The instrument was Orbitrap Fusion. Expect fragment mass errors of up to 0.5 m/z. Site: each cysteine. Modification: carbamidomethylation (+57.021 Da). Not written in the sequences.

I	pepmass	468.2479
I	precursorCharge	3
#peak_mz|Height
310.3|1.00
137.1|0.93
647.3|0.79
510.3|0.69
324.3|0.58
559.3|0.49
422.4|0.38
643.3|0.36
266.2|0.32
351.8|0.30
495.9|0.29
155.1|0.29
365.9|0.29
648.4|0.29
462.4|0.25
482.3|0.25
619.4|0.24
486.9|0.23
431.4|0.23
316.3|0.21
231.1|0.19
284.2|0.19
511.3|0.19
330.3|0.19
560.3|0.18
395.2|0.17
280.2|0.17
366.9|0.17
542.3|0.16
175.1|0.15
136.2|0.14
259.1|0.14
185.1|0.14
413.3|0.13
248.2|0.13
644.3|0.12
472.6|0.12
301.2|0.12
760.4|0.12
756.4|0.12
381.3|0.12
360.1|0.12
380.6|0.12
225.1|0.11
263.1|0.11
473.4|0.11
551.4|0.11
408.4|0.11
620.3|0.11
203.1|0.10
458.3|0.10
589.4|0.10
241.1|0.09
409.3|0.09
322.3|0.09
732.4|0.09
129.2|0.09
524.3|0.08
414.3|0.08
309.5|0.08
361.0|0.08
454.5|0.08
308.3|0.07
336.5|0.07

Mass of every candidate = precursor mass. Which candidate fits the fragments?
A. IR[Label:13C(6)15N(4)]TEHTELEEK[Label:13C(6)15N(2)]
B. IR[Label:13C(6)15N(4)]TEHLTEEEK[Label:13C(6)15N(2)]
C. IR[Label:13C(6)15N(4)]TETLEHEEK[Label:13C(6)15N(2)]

It is B, IR[Label:13C(6)15N(4)]TEHLTEEEK[Label:13C(6)15N(2)]. Count of matched b and y ions: 12 for A, 17 for B and 9 for C.

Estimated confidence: 0.99
Fragment assignments:
155.1: y1 +K[Label:13C(6)15N(2)]
284.2: y2 +E
413.3: y3 +E
542.3: y4 +E
643.3: y5 +T
322.3: y5²⁺
756.4: y6 +L
280.2: b2 +IR[Label:13C(6)15N(4)]
381.3: b3 +T
510.3: b4 +E
647.3: b5 +H
324.3: b5²⁺
760.4: b6 +L
431.4: b7²⁺ +T
495.9: b8²⁺ +E
137.1: y1-H2O
266.2: y2-H2O
395.2: y3-H2O
263.1: b2-NH3
422.4: b7-H2O²⁺
482.3: a4
462.4: precursor-H2O³⁺
511.3: b4 iso1
644.3: y5 iso1
648.4: b5 iso1